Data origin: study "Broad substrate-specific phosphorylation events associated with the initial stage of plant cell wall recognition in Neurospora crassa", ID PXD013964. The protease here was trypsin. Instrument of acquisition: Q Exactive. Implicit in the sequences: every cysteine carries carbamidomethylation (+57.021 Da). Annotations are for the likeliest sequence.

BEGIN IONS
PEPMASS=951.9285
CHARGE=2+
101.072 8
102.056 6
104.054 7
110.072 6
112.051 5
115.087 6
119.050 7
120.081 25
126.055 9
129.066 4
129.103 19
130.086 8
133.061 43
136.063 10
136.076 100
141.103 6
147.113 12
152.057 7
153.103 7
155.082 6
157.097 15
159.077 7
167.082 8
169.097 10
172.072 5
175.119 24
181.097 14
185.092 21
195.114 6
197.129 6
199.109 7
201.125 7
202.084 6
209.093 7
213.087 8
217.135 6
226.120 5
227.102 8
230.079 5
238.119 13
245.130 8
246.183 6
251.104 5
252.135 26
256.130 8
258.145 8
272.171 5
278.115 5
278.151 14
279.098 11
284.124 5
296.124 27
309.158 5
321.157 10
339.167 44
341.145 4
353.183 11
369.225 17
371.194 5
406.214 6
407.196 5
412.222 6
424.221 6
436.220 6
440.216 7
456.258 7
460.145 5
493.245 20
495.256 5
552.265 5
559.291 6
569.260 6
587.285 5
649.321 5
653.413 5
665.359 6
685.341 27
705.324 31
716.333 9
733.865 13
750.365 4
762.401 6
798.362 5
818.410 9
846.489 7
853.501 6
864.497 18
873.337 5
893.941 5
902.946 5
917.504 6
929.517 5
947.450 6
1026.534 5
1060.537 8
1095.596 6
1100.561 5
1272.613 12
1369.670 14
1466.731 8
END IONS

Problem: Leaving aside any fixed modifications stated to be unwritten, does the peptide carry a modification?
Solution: Yes; phosphorylation on T4.

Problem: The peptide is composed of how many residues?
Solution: 17 residues long.

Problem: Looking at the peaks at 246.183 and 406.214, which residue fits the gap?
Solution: The gap amounts to 160.031; the matching residue is cysteine (C) with carbamidomethylation at residue mass 160.031.

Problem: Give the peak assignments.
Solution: y1 = 147.113, y2 = 246.183, y3 = 406.214, y4 = 493.245, y6 = 705.324, y7 = 818.410, y8 = 947.450, y9 = 1060.537, y11 = 1272.613, y12 = 1369.670, y12++ = 685.341, y13 = 1466.731, y13++ = 733.865, b2 = 185.092, b3 = 256.130, y1-H2O = 129.103, y1-NH3 = 130.086, b2-H2O = 167.082, b3-H2O = 238.119, b4-H3PO4 = 339.167, b5-H3PO4 = 436.220, b11-H3PO4 = 1100.561, a2 = 157.097, precursor-H3PO4++ = 902.946, int(PPPD) = 407.196, int(PPDIE) = 552.265, int(PPPDIE) = 649.321, imm E = 102.056

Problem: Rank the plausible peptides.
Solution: SPAT(+79.97)PPPDIELPDSCVK - 85% / S(+79.97)PATPPPDIELPDSCVK - 10%